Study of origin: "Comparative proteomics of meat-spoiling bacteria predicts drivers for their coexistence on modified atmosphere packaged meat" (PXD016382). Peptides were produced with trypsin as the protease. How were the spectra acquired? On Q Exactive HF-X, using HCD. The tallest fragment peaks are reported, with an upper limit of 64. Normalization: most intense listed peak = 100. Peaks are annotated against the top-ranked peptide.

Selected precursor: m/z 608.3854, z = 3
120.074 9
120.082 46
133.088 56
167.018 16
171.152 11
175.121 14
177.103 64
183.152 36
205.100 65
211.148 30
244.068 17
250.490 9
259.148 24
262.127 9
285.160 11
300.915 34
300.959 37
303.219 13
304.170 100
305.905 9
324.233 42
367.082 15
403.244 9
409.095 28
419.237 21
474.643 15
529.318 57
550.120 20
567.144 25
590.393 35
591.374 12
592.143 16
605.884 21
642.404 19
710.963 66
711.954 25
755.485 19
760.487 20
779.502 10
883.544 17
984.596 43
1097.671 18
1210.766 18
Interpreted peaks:
m/z 175.121: y1
m/z 303.219: y2
m/z 529.318: y4
m/z 642.404: y5
m/z 755.485: y6
m/z 883.544: y7
m/z 984.596: y8
m/z 1097.671: y9
m/z 1210.766: y10
m/z 605.884: y10(2+)
m/z 710.963: y12(2+)
m/z 760.487: y13(2+)
m/z 205.100: b2
m/z 304.170: b3
m/z 403.244: b4
m/z 177.103: a2
m/z 183.152: PI-CO internal
m/z 211.148: PI internal
m/z 324.233: PIL internal
m/z 120.082: F immonium
Suggested sequence: GFVVPILLTQLLPEKR
How sure: firm, 99%
Alternative assignments: none close
Chemical formula: C87H147N21O21
Calculated monoisotopic mass: 1822.1080 Da
Share of listed intensity explained: 61%
Cleavages seen: 12 of 15
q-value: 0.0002
Protein's organism: Carnobacterium divergens
Measured neutral mass: 1822.134 Da
Residues whose order the peaks leave open: G1-F2, P5-I6, P13-E14